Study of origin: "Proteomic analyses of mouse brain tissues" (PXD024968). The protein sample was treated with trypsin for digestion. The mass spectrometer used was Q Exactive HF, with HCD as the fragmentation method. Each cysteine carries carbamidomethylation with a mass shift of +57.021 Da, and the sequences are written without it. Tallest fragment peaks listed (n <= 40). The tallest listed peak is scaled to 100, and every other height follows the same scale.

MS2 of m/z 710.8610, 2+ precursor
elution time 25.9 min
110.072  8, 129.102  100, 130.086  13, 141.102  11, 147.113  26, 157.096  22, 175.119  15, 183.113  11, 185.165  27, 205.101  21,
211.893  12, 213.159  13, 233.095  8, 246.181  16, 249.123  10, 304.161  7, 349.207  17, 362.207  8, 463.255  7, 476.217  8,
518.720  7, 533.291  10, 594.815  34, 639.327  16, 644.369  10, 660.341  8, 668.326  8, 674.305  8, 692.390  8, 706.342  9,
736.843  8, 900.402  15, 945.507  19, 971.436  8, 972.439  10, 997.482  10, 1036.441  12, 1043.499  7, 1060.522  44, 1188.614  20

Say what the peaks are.
147.11 y1; 246.18 y2; 533.29 y5; 945.51 y9; 1060.52 y10; 1188.61 y11; 594.82 y11^2; 660.34 y12^2; 233.10 b2; 476.22 b4; 129.10 y1-H2O; 130.09 y1-NH3; 1043.50 y10-NH3; 205.10 a2

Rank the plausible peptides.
{"TMKDANNLASEVK": "99%"}

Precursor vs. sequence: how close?
The calculated m/z equals 710.8587; accordingly, the error equals +3.3 ppm.

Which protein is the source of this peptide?
Nebulin (Neb, A0A571BF58), residues 6578 to 6590; number of other genes with the same peptide: 1.

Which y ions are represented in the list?
y1, y2, y5, y9, y10, y11 and y12.

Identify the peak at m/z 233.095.
Peak m/z 233.095 -> b2: the first 2 residues (TM), charge 1+.